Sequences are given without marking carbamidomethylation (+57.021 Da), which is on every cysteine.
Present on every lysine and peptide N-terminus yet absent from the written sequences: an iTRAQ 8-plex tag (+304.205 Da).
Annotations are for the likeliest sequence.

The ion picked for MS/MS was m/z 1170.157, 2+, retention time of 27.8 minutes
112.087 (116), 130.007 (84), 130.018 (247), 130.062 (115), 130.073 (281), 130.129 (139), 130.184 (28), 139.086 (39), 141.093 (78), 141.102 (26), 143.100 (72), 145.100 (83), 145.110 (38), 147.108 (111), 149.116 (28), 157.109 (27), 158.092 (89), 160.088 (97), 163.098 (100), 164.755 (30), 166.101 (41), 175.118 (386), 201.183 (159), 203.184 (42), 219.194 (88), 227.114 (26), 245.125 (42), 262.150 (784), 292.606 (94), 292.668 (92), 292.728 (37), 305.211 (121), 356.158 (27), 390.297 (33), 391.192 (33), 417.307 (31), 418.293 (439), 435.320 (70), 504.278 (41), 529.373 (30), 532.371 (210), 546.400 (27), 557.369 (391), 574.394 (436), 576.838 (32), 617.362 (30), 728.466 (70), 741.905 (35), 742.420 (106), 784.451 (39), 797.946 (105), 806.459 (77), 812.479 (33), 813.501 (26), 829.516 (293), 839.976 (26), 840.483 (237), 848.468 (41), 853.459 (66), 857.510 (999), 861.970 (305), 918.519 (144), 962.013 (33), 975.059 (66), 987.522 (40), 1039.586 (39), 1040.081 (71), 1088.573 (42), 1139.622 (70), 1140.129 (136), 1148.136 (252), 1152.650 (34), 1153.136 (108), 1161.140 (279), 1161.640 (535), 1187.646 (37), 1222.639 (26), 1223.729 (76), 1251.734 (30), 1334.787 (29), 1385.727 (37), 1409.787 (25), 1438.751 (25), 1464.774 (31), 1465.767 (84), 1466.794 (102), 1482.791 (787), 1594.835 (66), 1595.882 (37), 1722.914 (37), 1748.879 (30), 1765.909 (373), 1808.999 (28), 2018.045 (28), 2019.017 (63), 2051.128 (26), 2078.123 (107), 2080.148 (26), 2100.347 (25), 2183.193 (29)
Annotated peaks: {"175.118": "y1", "262.150": "y2", "391.192": "y3", "504.278": "y4", "617.362": "y5", "987.522": "y9", "1088.573": "y10", "1187.646": "y11", "1385.727": "y13", "1482.791": "y14", "741.905": "y14^2", "1765.909": "y17", "418.293": "b1", "574.394": "b2", "728.466": "b4", "857.510": "b5", "1152.650": "b8", "1251.734": "b9", "1409.787": "b11", "797.946": "b13^2", "1722.914": "b14", "861.970": "b14^2", "918.519": "b15^2", "975.059": "b16^2", "2078.123": "b17", "1039.586": "b17^2", "157.109": "y1-18", "158.092": "y1-17", "245.125": "y2-17", "1464.774": "y14-18", "1465.767": "y14-17", "1594.835": "y15-17", "1748.879": "y17-17", "557.369": "b2-17", "840.483": "b5-17", "1334.787": "b10-18", "853.459": "b14-17^2", "390.297": "a1", "546.400": "a2", "829.516": "a5", "1161.140": "p-18^2", "1161.640": "p-17^2", "112.087": "immonium R-17", "305.211": "cleaved tag", "1040.081": "b17^2 M+1"}
Potential peptides:
1. LRPGEPPTVTGGQQLLESR, high, 99%
Chemical formula: C94[13C]7H171N30[15N]O32; Calculated mass: 2338.2912 Da; Matched intensity: 67%; Bonds covered: 15 of 18; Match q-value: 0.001; Protein match: DNA-directed RNA polymerase subunit beta (rpoB, B0JGK6); Organism: Microcystis aeruginosa

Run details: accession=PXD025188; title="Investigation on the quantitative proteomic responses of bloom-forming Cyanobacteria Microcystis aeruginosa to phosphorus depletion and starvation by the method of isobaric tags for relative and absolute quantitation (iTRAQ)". Organism: Microcystis aeruginosa. Sample details: strain: FACHB-905; material: cells; medium: BG-11 with varied phosphorus; time: 7 days; mixed conditions: phosphorus 5.4 mg/L (2 replicates), 0.054 mg/L (3 replicates), 0 mg/L (3 replicates); fraction: SCX fraction 10. The protein sample was treated with trypsin for digestion. These are HCD spectra acquired on Q Exactive HF.